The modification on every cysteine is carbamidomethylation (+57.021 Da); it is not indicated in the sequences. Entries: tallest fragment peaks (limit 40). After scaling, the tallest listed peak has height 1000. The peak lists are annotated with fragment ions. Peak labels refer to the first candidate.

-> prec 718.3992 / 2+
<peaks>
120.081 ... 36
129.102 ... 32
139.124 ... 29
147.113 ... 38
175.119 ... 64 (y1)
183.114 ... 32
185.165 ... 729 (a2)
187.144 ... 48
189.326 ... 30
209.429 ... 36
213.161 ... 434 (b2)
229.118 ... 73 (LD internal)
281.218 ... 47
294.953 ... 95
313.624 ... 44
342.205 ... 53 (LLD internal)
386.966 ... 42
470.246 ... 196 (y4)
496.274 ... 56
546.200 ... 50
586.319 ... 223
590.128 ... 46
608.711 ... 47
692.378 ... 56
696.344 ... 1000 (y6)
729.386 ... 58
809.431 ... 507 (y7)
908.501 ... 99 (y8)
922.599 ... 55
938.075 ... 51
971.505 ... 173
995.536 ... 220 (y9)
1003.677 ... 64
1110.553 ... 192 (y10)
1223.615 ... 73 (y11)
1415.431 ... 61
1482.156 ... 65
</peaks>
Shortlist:
* VLLDSVLPESAHR (confidence 99%)
Formula: C63H106N18O20
Theoretical neutral mass: 1434.7831 Da
Precursor error: +0.5 ppm
Matched intensity: 71%
Bond coverage: 8 of 12
Source protein: BPI fold-containing family B member 1 (BPIFB1, Q8TDL5)
Species: Homo sapiens
Precursor neutral mass: 1434.784 Da
Residues the ladder does not order: V1-L2, P8-E9, S10-H12

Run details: organism=Homo sapiens. For these spectra the fragmentation method was HCD.